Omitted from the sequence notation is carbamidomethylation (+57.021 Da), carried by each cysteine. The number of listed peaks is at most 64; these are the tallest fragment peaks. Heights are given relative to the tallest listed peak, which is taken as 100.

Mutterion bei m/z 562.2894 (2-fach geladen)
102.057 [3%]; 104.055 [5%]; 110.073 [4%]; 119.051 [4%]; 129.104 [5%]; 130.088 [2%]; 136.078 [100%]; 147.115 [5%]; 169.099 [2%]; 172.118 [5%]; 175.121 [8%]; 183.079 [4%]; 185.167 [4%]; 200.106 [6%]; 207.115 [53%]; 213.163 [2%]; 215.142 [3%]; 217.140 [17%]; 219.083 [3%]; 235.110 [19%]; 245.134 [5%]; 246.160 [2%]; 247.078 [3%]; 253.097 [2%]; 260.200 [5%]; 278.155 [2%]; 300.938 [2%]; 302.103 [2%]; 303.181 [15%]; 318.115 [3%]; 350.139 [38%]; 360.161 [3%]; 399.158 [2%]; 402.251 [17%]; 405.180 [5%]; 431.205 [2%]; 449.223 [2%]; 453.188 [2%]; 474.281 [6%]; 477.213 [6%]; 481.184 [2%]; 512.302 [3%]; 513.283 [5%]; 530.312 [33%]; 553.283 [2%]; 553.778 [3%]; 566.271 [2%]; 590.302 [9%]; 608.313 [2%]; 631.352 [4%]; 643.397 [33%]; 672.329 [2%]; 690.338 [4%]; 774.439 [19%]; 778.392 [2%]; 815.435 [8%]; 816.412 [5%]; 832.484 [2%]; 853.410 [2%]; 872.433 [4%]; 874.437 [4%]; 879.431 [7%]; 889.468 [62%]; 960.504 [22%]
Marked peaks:
  175.12 y1 +R
  246.16 y2 +A
  303.18 y3 +G
  402.25 y4 +V
  530.31 y5 +Q
  643.40 y6 +L
  774.44 y7 +M
  889.47 y8 +D
  960.50 y9 +A
  235.11 b2 +YA
  350.14 b3 +D
  481.18 b4 +M
  513.28 y5-NH3
  872.43 y8-NH3
  207.12 a2
  453.19 a4
  553.28 parent-H2O^2
  553.78 parent-NH3^2
  217.14 internal-ML-CO
  219.08 internal-DM-CO
  245.13 internal-ML
  247.08 internal-DM
  318.12 internal-ADM
  360.16 internal-DML
  104.06 immonium M
  136.08 immonium Y
Peptide: YADMLQVGAR
Certainty: 99%
Mods: none
Elemental formula: C48H78N14O15S
Mass error: +13.4 ppm
Matched intensity: 77%

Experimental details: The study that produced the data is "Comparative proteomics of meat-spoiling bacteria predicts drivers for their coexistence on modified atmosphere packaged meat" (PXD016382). Experimental condition: material: bacterial cells; medium: meat simulation medium; time: exponential growth phase. enzyme=trypsin. Precursors were fragmented using HCD; instrument: Q Exactive HF-X.